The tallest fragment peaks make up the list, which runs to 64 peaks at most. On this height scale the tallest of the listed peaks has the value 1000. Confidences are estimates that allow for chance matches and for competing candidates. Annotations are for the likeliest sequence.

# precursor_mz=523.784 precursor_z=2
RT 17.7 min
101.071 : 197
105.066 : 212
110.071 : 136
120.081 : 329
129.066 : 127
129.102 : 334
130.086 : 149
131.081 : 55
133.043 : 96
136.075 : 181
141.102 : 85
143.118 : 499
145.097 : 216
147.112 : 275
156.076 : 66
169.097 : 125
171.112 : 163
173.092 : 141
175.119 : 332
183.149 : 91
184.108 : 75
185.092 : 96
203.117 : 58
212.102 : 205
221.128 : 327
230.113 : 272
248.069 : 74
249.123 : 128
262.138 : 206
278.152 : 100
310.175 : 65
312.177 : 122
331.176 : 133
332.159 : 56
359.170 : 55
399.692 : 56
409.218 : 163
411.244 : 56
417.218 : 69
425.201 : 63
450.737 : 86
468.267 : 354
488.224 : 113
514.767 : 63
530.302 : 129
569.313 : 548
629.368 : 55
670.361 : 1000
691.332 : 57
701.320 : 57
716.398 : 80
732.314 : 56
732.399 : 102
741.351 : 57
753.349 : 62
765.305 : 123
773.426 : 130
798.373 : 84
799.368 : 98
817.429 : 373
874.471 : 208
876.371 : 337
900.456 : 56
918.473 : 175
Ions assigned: immonium Q 101.071; a2 145.097; b2 173.092; y1 175.119; y3 417.218; y4 530.302; y5 629.368; y6 716.398; y7 773.426; y8 874.471
Best match: TATGSVLQNR - strong, 90%
Share of listed intensity explained: 15%; Bond coverage: 7 of 9; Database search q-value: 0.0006; Protein match: Radial spoke head protein 9 homolog (LOC116301125, A0A6P8IGX5); Stretches of unproven order: T1-A2, Q8-N9

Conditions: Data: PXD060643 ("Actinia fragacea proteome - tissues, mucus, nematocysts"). Species: Actinia fragacea. Conditions of this sample: material: nematocysts; extract: SDT buffer protein extract, trypsin digest. The proteins had been digested by trypsin. Mass spectrometer used: Q Exactive HF.